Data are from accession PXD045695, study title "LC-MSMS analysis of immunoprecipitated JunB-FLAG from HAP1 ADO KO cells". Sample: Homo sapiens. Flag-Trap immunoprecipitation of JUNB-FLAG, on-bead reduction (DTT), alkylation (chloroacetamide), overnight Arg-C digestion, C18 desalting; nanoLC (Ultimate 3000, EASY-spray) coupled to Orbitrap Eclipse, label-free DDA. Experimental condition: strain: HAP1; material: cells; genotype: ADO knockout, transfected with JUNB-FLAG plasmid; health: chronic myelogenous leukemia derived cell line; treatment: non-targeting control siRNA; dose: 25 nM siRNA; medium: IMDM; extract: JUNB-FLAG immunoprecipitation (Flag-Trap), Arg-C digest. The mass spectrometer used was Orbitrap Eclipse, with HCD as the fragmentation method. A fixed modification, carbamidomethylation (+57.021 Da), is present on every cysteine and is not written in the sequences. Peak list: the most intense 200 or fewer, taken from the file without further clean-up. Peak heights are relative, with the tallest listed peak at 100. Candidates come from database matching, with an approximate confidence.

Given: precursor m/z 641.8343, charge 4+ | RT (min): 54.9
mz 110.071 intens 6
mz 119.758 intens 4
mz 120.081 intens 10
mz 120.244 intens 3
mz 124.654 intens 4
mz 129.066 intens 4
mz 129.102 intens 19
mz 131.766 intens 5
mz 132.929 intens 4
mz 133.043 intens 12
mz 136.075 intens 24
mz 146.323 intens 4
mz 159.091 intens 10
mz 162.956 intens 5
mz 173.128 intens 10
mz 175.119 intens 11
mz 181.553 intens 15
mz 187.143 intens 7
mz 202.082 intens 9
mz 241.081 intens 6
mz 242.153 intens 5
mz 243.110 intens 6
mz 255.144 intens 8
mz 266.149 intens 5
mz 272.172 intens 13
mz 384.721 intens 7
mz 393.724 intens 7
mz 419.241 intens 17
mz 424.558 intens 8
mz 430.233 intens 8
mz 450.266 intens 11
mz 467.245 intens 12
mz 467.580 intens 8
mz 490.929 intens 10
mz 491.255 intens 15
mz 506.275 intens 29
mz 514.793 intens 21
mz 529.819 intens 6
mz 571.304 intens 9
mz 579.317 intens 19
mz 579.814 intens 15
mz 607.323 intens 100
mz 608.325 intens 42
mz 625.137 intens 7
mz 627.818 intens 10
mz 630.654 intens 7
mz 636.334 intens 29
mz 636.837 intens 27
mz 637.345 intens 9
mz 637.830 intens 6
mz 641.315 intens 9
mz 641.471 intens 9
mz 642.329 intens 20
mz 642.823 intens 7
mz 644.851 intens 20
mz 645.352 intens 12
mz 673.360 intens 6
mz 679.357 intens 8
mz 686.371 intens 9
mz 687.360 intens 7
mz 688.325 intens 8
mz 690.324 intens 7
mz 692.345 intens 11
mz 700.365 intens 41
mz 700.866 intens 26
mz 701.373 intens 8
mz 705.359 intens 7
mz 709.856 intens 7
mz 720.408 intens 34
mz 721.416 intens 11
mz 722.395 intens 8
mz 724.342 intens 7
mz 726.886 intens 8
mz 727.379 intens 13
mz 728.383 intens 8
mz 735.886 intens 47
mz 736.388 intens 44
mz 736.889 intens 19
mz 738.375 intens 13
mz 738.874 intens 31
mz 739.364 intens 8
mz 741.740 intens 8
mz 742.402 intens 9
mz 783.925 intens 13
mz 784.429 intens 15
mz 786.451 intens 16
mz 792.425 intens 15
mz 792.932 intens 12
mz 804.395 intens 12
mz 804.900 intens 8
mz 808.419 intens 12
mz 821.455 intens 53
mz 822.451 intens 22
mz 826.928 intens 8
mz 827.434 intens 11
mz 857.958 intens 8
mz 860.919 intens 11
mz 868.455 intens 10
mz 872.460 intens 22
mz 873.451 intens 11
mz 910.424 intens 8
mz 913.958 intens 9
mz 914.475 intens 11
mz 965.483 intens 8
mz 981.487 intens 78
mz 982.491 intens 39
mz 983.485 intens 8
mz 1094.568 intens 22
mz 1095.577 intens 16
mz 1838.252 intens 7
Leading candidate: RKEATSILEENQALCTITSFPR [very high]
PTMs: only the fixed ones; Elemental formula: C109H182N32O37S; Calculated monoisotopic mass: 2563.3064 Da; Error: +0.6 ppm; Intensity explained: 60%; Bond coverage: 16 of 21; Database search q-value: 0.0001; Protein match: Glutamate--cysteine ligase catalytic subunit (GCLC, P48506); Protein positions: 128-149; Order taken from the database: R1-S6
Labelled peaks: 120.081: F immonium, 133.043: C(cam) immonium, 175.119: y1, 243.110: int(NQ), 255.144: y2-17, 272.172: y2, 384.721: b7-18^2, 393.724: b7^2, 419.241: y3, 424.558: b11^3, 430.233: int(KEAT), 450.266: b8^2, 467.245: b12^3, 467.580: b12^3 13C, 490.929: b13^3, 506.275: y4, 514.793: b9^2, 579.317: b10^2, 579.814: b10^2 13C, 607.323: y5, 608.325: y5 13C, 627.818: b11-17^2, 636.334: b11^2, 636.837: b11^2 13C, 637.345: b11^2 13C2, 673.360: b6, 700.365: b12^2, 700.866: b12^2 13C, 701.373: b12^2 13C2, 720.408: y6, 721.416: y6 13C, 726.886: b13-18^2, 727.379: b13-17^2, 735.886: b13^2, 736.388: b13^2 13C, 736.889: b13^2 13C2, 786.451: b7, 792.425: b14^2, 792.932: b14^2 13C, 821.455: y7, 913.958: b16-18^2, 981.487: y8, 982.491: y8 13C, 1094.568: y9, 1095.577: y9 13C